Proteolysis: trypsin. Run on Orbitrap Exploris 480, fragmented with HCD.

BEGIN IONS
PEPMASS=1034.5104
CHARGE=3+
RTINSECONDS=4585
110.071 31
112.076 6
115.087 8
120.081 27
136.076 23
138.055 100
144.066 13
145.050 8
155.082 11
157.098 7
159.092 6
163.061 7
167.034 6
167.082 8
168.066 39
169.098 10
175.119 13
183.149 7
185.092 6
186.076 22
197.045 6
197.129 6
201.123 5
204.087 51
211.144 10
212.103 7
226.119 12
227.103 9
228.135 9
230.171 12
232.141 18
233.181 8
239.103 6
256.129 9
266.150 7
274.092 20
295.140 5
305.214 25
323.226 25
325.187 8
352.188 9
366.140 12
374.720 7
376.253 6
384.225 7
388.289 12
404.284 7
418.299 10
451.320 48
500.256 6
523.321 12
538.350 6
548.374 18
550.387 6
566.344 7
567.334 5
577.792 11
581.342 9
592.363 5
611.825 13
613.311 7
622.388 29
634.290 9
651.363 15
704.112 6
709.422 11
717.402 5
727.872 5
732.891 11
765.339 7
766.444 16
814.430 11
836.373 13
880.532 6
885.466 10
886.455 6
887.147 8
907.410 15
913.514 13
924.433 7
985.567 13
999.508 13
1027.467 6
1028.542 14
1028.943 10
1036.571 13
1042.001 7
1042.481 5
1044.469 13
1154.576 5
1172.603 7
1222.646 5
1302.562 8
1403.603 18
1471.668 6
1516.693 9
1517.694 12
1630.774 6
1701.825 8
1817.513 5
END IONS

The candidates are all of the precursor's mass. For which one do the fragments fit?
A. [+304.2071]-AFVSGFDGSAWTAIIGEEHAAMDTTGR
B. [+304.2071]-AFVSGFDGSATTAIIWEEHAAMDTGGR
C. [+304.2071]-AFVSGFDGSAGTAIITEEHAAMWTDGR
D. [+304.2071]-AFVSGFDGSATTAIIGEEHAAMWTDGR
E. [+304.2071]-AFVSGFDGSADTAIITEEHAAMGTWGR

Candidate C.

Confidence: fairly confident
Ion assignments: 110.071 = imm(H), 120.081 = imm(F), 159.092 = imm(W), 175.119 = y1, 232.141 = y2, 305.214 = cleaved tag, 376.253 = b1, 523.321 = b2, 622.388 = b3, 634.290 = y5, 709.422 = b4, 765.339 = y6, 766.444 = b5, 836.373 = y7, 907.410 = y8, 913.514 = b6, 1028.542 = b7, 1044.469 = y9, 1154.576 = b9-H2O, 1172.603 = b9, 1302.562 = y11, 1403.603 = y12, 1516.693 = y13, 1517.694 = y13 iso1